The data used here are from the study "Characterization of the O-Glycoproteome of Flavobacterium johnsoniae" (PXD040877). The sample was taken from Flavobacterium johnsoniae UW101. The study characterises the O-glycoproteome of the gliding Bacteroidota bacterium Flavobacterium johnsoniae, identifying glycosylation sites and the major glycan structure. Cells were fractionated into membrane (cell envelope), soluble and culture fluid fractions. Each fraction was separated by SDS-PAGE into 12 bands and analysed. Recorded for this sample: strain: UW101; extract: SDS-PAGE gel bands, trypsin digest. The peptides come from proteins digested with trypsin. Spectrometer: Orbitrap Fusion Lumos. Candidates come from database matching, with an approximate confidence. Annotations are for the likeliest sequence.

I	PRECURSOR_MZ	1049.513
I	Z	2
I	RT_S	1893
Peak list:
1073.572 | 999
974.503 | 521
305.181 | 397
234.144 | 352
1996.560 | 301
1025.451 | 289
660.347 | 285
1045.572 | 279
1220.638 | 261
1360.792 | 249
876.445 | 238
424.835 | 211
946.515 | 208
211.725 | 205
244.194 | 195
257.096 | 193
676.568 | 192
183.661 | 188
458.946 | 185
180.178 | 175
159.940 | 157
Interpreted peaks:
y2	234.144
y3	305.181
y9	1025.451
b5	660.347
b8	974.503
b9	1073.572
b10	1220.638
a8	946.515
a9	1045.572
Peptide call: RFENINTVVFENSNEASK
Reliability: fairly confident, 90%
PTMs: none
Theoretical neutral mass: 2097.0127 Da
Matched intensity: 59%
Backbone bonds with an ion: 6 of 17
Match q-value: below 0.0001
Protein: Glucosamine-6-phosphate deaminase (Fjoh_2381, A5FHB8)
Organism: Flavobacterium johnsoniae